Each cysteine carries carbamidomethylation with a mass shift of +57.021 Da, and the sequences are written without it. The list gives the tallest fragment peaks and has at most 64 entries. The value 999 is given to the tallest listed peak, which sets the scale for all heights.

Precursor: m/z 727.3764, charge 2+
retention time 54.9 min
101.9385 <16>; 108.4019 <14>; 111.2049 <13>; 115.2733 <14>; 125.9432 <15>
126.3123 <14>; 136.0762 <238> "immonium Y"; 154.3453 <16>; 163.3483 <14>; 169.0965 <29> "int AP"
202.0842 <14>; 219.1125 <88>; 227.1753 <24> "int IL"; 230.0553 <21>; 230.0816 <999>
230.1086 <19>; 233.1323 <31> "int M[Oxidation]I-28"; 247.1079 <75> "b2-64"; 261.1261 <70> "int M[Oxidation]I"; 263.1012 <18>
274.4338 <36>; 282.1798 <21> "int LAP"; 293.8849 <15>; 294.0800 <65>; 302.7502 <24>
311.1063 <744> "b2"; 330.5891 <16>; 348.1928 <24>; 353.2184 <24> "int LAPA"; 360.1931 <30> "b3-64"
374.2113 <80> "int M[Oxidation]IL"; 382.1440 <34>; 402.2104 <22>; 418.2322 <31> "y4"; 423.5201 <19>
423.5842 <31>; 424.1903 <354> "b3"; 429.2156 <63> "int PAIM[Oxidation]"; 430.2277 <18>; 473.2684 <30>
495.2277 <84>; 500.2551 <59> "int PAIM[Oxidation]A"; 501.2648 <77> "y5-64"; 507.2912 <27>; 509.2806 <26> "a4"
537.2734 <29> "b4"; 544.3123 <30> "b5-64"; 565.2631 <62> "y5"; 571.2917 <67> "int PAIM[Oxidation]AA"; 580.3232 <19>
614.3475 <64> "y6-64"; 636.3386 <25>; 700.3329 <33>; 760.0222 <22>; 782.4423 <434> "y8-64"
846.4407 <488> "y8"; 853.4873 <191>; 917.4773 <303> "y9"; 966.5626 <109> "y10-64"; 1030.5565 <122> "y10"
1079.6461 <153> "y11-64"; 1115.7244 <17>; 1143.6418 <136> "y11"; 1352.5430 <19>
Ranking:
#1 YM[Oxidation]ILAPAIM[Oxidation]AAEK: high, 99%
Modified residues: oxidation on M2 and oxidation on M9 | Formula: C65H108N14O19S2 | Theoretical neutral mass: 1452.7357 Da | Matched intensity: 66% | Backbone bonds with an ion: 6 of 12 | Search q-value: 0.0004 | Taxon: Drosophila melanogaster | Observed mass: 1452.738 Da

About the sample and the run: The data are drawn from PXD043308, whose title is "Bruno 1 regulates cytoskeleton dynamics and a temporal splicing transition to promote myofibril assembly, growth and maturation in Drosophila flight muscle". Species: Drosophila melanogaster. Recorded for this sample: material: flight muscle. Protease for the digest: trypsin. Instrument: Q Exactive HF; fragmentation: HCD.